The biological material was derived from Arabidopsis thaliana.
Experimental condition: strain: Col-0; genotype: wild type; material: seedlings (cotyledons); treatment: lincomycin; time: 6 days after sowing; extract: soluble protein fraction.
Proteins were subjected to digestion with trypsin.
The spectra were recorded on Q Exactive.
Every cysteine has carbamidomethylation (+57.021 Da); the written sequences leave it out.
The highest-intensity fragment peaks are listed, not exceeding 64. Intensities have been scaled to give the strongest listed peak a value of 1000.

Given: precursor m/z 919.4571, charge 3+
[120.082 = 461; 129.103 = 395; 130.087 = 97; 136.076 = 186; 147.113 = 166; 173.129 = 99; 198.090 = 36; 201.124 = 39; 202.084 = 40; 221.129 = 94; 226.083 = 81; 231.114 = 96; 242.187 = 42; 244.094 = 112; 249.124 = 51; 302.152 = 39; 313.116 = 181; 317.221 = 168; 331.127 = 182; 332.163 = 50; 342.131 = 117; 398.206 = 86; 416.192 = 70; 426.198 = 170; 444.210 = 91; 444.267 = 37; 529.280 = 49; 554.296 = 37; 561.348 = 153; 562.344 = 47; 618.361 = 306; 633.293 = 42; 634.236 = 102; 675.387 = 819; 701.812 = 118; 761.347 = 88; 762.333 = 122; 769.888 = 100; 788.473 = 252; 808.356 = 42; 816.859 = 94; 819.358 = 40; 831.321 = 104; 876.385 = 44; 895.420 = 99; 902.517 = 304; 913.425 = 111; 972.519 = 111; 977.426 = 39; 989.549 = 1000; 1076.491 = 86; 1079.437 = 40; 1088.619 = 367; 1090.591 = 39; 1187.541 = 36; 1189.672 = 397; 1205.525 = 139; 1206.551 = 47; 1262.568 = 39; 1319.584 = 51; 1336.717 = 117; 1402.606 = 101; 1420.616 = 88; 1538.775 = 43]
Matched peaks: y(1)+ at 147.11; y(3)+ at 317.22; y(5)+ at 561.35; y(6)+ at 618.36; y(7)+ at 675.39; y(8)+ at 788.47; y(9)+ at 902.52; y(10)+ at 989.55; y(11)+ at 1088.62; y(12)+ at 1189.67; y(13)+ at 1336.72; b(2)+ at 244.09; b(3)+ at 331.13; b(4)+ at 444.21; b(8)+ at 913.43; b(9)+ at 1076.49; b(10)+ at 1205.53; b(11)+ at 1262.57; b(12)+ at 1319.58; b(13)+ at 1420.62; y(1)-H2O+ at 129.10; y(1)-NH3+ at 130.09; y(2)-H2O+ at 242.19; y(10)-NH3+ at 972.52; b(2)-H2O+ at 226.08; b(3)-H2O+ at 313.12; b(4)-H2O+ at 426.20; b(5)-H2O+ at 554.30; b(8)-H2O+ at 895.42; b(10)-H2O+ at 1187.54; b(13)-H2O+ at 1402.61; b(13)-H2O++ at 701.81; internal SL-CO at 173.13; internal SL at 201.12; internal NS at 202.08; internal TF-CO at 221.13; internal TF-H2O at 231.11; internal TF at 249.12; internal GPF at 302.15; internal PED at 342.13; internal PEDYE at 634.24; F immonium at 120.08; Y immonium at 136.08
Best match: ENSLKPEDYEGGTFTVSNLGGPFGIK - 99%
Modified residues: none
Elemental formula: C123H186N30O42
Share of listed intensity explained: 86%
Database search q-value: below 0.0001
Precursor neutral mass: 2755.349 Da